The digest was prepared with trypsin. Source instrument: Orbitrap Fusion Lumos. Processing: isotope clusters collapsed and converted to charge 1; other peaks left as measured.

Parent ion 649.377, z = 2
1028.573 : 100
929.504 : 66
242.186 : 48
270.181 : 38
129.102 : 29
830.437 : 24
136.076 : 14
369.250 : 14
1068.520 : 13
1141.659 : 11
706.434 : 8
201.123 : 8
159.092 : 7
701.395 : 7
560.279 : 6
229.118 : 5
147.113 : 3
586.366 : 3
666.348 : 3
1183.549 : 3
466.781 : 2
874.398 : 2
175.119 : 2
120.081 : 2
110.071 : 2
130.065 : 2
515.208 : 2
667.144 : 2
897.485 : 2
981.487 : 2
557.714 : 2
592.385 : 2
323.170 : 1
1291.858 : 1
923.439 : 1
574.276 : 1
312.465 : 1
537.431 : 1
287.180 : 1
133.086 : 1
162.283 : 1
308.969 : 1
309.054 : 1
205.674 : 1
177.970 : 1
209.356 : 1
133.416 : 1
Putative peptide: (+57.02)-VLVVEDNALLR (confidence 80%); or something else (confidence 20%)
Measured neutral mass: 1296.739 Da
Matched peaks: 1028.573 y(9); 929.504 y(8); 242.186 a(2); 270.181 b(2); 129.102 a(1); 830.437 y(7); 369.250 b(3); 1141.659 y(10); 201.123 int(VE-CO); 701.395 y(6); 229.118 int(VE); 586.366 y(5); 175.119 y(1)